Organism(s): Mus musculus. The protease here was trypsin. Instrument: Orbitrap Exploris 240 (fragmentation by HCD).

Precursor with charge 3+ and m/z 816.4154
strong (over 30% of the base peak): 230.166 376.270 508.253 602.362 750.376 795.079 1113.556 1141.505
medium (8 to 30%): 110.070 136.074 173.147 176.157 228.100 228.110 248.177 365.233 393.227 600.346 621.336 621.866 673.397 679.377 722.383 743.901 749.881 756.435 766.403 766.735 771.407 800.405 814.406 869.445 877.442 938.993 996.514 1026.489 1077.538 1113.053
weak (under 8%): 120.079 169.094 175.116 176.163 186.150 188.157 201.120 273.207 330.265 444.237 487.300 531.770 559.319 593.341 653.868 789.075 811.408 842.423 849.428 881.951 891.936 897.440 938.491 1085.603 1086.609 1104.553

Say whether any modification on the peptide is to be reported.
Yes, namely a TMT 6/10/11-plex tag on the N-terminus, a TMT 6/10/11-plex tag on K8, oxidation on M10 and a TMT 6/10/11-plex tag on K14.

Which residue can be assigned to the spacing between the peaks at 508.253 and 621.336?
The gap comes to 113.083. The residue that fits is leucine or isoleucine (L/I), residue mass 113.084.

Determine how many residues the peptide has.
A total of 14 residues.

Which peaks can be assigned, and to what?
120.079 -> Imm-F, 136.074 -> Imm-Y, 230.166 -> whole tag, 365.233 -> a1, 376.270 -> y1, 393.227 -> b1, 487.300 -> y2-H2O, 508.253 -> b2, 593.341 -> a3, 602.362 -> y3, 621.336 -> b3, 621.866 -> y7-CH4SO 2+, 653.868 -> y7 2+, 673.397 -> y4, 722.383 -> a4, 749.881 -> b8 2+, 750.376 -> b4, 756.435 -> y5-CH4SO, 795.079 -> precursor-CH4SO 3+, 814.406 -> b9 2+, 849.428 -> y10 2+, 869.445 -> a5, 897.440 -> b5, 1026.489 -> b6, 1141.505 -> b7

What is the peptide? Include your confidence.
[TMT6plex]-YDIEFEDK[TMT6plex]EM[Oxidation]APEK[TMT6plex] (prob. 99%)

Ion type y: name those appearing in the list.
y1, y3, y4, y7 and y10.

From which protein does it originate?
Neural cell adhesion molecule L1 (L1cam, P11627), residues 647 to 660.

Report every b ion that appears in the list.
b1, b2, b3, b4, b5, b6, b7, b8 and b9.